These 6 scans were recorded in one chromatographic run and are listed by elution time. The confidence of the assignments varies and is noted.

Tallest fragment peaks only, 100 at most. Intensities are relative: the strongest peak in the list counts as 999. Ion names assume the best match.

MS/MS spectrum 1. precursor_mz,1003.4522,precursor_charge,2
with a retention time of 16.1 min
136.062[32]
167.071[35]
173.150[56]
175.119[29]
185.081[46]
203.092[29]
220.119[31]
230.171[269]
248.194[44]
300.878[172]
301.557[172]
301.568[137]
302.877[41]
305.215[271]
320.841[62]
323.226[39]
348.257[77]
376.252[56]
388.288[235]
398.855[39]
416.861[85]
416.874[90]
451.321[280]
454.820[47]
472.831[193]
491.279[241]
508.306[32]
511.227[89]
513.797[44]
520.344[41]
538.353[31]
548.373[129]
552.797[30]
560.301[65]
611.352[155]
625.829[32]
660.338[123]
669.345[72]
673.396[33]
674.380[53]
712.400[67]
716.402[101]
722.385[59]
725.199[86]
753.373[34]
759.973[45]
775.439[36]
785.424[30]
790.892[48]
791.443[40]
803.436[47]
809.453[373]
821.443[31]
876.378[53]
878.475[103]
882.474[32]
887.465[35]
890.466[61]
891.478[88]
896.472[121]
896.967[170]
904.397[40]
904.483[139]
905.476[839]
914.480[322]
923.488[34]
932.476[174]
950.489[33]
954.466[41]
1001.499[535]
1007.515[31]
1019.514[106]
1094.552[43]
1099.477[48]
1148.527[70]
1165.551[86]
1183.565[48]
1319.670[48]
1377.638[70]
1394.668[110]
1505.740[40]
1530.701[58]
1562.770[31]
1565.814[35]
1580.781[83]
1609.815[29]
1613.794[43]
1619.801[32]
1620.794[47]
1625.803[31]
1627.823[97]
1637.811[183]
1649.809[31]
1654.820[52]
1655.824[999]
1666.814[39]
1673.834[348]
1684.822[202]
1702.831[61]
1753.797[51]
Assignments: {"809.453": "y4", "451.321": "y1", "305.215": "whole tag", "491.279": "b2", "932.476": "b6-H3PO4", "611.352": "y2", "878.475": "y5-H3PO4", "716.402": "b4-H3PO4", "348.257": "a1", "712.400": "y3", "560.301": "b3-H3PO4", "376.252": "b1", "1099.477": "b7-H3PO4", "803.436": "b5-H3PO4", "1094.552": "y7-H3PO4", "954.466": "p-H3PO4 2+", "791.443": "y4-H2O", "625.829": "y8-H3PO4 2+", "1007.515": "y6-H3PO4"}
Sequence: [TMTpro]-ADS[Phospho]RSES[Phospho]PTC[Carbamidomethyl]K[TMTpro] - 98%
Elemental formula: C63[13C]14H132N18[15N]4O33P2S | Calculated monoisotopic mass: 2004.8874 Da | Protein match: FXYD domain-containing ion transport regulator 7 (Fxyd7, P59648) | Protein positions: 54-64

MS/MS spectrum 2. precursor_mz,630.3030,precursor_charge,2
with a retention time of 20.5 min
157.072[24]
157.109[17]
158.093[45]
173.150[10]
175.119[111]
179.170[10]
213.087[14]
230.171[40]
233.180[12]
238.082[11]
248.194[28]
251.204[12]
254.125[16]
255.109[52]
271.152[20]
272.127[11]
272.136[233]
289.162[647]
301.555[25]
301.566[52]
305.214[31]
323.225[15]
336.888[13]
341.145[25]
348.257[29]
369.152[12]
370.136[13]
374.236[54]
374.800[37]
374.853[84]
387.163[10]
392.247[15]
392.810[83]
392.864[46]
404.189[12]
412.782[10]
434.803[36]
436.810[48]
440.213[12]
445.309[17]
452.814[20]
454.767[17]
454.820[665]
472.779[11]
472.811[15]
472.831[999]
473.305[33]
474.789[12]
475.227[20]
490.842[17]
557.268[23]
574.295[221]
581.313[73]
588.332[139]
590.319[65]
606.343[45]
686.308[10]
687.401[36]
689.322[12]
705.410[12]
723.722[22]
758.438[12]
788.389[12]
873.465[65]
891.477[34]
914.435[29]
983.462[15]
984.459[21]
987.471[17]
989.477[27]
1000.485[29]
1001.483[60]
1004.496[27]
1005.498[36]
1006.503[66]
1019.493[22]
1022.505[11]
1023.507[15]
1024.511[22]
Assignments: {"289.162": "y2", "272.136": "y2-NH3", "574.295": "y5", "588.332": "b3-H3PO4", "175.119": "y1", "581.313": "p-H3PO4 2+", "873.465": "b6-H3PO4", "158.093": "y1-NH3", "687.401": "b4-H3PO4", "473.305": "b2-H3PO4", "305.214": "whole tag", "557.268": "y5-NH3", "271.152": "y2-H2O", "475.227": "y4", "157.109": "y1-H2O", "404.189": "y3", "689.322": "y6", "788.389": "y7", "758.438": "b5-H3PO4", "686.308": "b3", "387.163": "y3-NH3"}
Sequence: [TMTpro]-S[Phospho]VDVADNR - 99%
Elemental formula: C42[13C]7H84N13[15N]2O21P | Calculated monoisotopic mass: 1258.5879 Da | Protein match: Ankyrin repeat and SOCS box protein 3 (Asb3, Q9WV72) | Protein positions: 35-42

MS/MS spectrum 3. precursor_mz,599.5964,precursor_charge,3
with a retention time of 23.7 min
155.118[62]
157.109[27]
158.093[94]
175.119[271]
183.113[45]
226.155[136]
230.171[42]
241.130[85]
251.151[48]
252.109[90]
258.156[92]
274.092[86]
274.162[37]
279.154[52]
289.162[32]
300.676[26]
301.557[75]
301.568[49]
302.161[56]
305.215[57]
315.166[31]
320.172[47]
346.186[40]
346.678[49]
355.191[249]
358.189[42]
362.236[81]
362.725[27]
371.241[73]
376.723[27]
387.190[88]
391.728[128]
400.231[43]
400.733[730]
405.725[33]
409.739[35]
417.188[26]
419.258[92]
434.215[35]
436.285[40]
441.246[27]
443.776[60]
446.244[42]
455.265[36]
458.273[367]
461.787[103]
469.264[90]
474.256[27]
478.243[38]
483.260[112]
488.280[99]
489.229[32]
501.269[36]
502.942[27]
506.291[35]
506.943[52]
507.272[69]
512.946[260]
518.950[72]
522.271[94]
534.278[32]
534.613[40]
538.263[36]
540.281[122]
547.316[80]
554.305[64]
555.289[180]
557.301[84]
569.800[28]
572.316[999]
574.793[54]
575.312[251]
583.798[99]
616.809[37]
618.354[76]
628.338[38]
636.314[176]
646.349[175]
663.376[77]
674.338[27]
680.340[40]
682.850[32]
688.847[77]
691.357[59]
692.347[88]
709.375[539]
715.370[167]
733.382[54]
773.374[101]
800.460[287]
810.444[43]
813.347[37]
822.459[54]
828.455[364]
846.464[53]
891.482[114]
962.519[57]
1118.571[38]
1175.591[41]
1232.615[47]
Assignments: {"572.316": "y5-CH4SO", "709.375": "y6-CH4SO", "458.273": "y4-CH4SO", "175.119": "y1", "575.312": "b4-H3PO4", "355.191": "y6-CH4SO 2+", "636.314": "y5", "646.349": "b5-H3PO4", "773.374": "y6", "488.280": "b3-H2O", "522.271": "y4", "158.093": "y1-NH3", "419.258": "b2", "258.156": "y2-CH4SO", "387.190": "y6 2+", "362.236": "b1", "371.241": "y3-CH4SO", "305.215": "whole tag", "822.459": "y7-CH4SO", "478.243": "y8-H3PO4 2+", "813.347": "b6-H3PO4", "506.291": "b3", "157.109": "y1-H2O"}
Sequence: [TMTpro]-GGSS[Phospho]AS[Phospho]LHNSLM[Oxidation]R - 90%; alternatively [TMTpro]-GGS[Phospho]SAS[Phospho]LHNSLM[Oxidation]R - 10%
Elemental formula: C60[13C]7H116N20[15N]2O29P2S | Calculated monoisotopic mass: 1795.7650 Da | Protein match: Sodium/potassium/calcium exchanger 2 (Slc24a2, Q8BUN9) | Protein positions: 332-344

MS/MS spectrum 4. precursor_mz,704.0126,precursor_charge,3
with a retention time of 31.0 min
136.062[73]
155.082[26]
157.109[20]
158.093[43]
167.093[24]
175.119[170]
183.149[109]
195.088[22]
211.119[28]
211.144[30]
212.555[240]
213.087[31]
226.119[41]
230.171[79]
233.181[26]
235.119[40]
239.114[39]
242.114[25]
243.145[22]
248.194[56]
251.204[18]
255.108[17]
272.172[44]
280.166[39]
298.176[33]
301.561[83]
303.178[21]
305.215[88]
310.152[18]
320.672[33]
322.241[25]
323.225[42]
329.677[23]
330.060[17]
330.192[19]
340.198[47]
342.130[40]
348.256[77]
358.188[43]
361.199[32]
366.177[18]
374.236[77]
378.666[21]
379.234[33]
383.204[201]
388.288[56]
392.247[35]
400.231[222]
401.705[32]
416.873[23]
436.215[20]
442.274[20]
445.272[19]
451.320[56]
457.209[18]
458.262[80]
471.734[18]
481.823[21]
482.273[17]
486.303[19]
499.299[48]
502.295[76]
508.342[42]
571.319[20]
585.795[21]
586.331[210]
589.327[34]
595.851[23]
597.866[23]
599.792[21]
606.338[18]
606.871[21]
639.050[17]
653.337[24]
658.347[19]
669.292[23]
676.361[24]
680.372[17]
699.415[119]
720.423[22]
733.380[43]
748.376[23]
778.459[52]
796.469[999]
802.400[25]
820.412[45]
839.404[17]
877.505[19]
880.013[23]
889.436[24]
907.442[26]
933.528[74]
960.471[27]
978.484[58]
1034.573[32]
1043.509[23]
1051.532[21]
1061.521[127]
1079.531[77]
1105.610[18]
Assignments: {"796.469": "y8", "400.231": "y4", "586.331": "y6", "383.204": "y4-NH3", "175.119": "y1", "699.415": "y7", "183.149": "int PI-CO", "305.215": "whole tag", "458.262": "y9-H2O 2+", "1079.531": "b9-H3PO4", "502.295": "b2-H3PO4", "933.528": "y9", "978.484": "b8-H3PO4", "778.459": "y8-H2O", "499.299": "y5", "820.412": "b6-H3PO4", "158.093": "y1-NH3", "733.380": "b5-H3PO4", "226.119": "int PGA", "235.119": "int HP", "239.114": "int TH", "280.166": "int PIS-H2O", "589.327": "b3-H3PO4", "298.176": "int PIS", "1034.573": "y10", "211.144": "int PI", "211.119": "int TH-CO", "907.442": "b7-H3PO4", "155.082": "int PG", "676.361": "b4-H3PO4", "669.292": "b3-H2O", "303.178": "y3", "157.109": "y1-H2O", "310.152": "int ATH", "1105.610": "y11", "482.273": "y5-NH3"}
Sequence: [TMTpro]-S[Phospho]QSSGSSATHPISVPGAR - 45%; alternatively [TMTpro]-SQS[Phospho]SGSSATHPISVPGAR - 40%; alternatively [TMTpro]-SQSS[Phospho]GSSATHPISVPGAR - 10%
Protein match: Insulin receptor substrate 2 (Irs2, P81122) | Protein positions: 303-320

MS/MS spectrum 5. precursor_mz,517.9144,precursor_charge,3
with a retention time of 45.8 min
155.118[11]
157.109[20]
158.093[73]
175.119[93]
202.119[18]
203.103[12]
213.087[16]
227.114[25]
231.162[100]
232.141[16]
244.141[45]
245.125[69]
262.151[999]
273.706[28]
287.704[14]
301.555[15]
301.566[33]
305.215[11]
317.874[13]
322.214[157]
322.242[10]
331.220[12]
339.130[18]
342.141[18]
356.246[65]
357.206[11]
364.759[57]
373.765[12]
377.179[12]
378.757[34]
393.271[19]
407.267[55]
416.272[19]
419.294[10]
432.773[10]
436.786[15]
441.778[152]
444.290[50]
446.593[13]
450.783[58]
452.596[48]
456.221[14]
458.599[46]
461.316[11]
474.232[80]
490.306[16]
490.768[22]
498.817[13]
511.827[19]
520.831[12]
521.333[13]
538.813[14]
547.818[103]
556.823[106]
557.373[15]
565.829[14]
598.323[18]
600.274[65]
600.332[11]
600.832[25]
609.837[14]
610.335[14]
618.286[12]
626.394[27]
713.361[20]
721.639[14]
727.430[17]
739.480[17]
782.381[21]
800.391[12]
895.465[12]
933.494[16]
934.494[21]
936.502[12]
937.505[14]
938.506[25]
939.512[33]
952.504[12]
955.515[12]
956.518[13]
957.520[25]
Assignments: {"262.151": "y2", "322.214": "b3-H3PO4 2+", "231.162": "b1 2+", "175.119": "y1", "474.232": "y4", "158.093": "y1-NH3", "245.125": "y2-NH3", "600.274": "y6-H3PO4", "407.267": "b5-H3PO4 2+", "244.141": "y2-H2O", "378.757": "b4-H3PO4 2+", "490.768": "b6-H3PO4 2+", "713.361": "y7-H3PO4", "157.109": "y1-H2O", "213.087": "int PD", "557.373": "b2-NH3", "456.221": "y4-H2O", "287.704": "b2 2+", "377.179": "y3", "305.215": "whole tag", "461.316": "b1"}
Sequence: [TMTpro]-RLS[Phospho]LGS[Phospho]PDSR - 99%
Elemental formula: C52[13C]7H105N17[15N]2O25P2 | Calculated monoisotopic mass: 1550.7180 Da | Protein match: Probable G-protein coupled receptor 162 (Gpr162, Q3UN16) | Protein positions: 537-546

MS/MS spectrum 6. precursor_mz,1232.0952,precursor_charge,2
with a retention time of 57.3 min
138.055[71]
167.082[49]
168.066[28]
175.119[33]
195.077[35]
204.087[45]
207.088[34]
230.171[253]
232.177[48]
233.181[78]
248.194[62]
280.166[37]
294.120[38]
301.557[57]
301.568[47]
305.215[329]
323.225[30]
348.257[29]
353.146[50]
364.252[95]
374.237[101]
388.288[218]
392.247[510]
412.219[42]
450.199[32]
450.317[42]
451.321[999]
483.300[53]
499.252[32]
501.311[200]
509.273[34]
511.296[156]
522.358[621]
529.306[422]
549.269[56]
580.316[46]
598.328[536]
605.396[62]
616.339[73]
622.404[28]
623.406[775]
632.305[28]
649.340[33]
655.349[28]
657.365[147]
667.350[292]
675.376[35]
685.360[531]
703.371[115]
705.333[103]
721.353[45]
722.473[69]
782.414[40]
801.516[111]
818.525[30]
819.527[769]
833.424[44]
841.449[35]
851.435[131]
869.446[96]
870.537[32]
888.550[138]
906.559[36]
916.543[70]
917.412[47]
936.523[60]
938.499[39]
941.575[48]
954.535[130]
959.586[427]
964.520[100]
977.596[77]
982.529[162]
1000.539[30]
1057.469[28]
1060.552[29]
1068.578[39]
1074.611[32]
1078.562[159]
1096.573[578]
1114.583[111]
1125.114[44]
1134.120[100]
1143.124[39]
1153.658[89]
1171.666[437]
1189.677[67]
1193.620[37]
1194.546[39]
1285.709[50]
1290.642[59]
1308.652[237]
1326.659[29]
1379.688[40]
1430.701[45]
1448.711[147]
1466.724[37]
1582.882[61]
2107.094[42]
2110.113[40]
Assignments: {"451.321": "y1", "623.406": "y3", "819.527": "y5", "522.358": "y2", "1096.573": "b8-H3PO4", "598.328": "b3-H2O", "685.360": "b4-H3PO4", "392.247": "b1", "1171.666": "y9-H3PO4", "959.586": "y7-H3PO4", "529.306": "b2", "305.215": "whole tag", "1308.652": "b10-H3PO4", "501.311": "a2", "982.529": "b7-H3PO4", "511.296": "b2-H2O", "888.550": "y6-H3PO4", "801.516": "y5-H2O", "869.446": "b6-H3PO4", "364.252": "a1", "616.339": "b3", "722.473": "y4", "605.396": "y3-H2O", "1582.882": "y13-H3PO4", "1285.709": "y10-H3PO4", "412.219": "int PSLN", "1379.688": "b11-H3PO4", "782.414": "b5-H3PO4", "1194.546": "b8", "1193.620": "b9-H3PO4", "509.273": "int PSLNP", "1074.611": "y8-H3PO4"}
Sequence: [TMTpro]-SHSS[Phospho]PSLNPDAS[Phospho]PVTAK[TMTpro] - 60%; alternatively [TMTpro]-SHSSPS[Phospho]LNPDAS[Phospho]PVTAK[TMTpro] - 35%
Protein match: PH and SEC7 domain-containing protein 3 (Psd3, Q2PFD7) | Protein positions: 998-1014

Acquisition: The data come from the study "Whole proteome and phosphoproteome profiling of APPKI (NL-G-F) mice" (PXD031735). Sample: Mus musculus. Experimental condition: material: brain. The peptides come from proteins digested with trypsin. Which instrument and fragmentation? Q Exactive HF and HCD.